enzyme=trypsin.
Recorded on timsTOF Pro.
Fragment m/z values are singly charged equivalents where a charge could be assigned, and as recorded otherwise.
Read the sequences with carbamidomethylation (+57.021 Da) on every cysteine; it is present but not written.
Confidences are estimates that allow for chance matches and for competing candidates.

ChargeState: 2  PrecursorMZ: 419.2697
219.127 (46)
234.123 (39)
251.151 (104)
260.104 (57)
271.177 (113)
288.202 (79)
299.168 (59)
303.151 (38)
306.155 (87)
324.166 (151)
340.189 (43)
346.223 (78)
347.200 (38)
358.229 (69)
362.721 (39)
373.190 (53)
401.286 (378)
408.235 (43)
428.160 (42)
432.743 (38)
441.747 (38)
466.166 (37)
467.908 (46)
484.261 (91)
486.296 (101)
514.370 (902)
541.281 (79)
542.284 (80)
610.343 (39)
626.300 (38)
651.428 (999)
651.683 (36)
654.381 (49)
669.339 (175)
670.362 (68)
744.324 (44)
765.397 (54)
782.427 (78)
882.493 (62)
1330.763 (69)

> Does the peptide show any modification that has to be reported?
None to report.

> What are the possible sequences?
SVHIILR (strong, 90%)

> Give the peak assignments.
{"b4^2": 219.127, "internal-HI": 251.151, "y2-NH3": 271.177, "y2": 288.202, "b3-H2O": 306.155, "b3": 324.166, "y3": 401.286, "y4": 514.370, "y5": 651.428}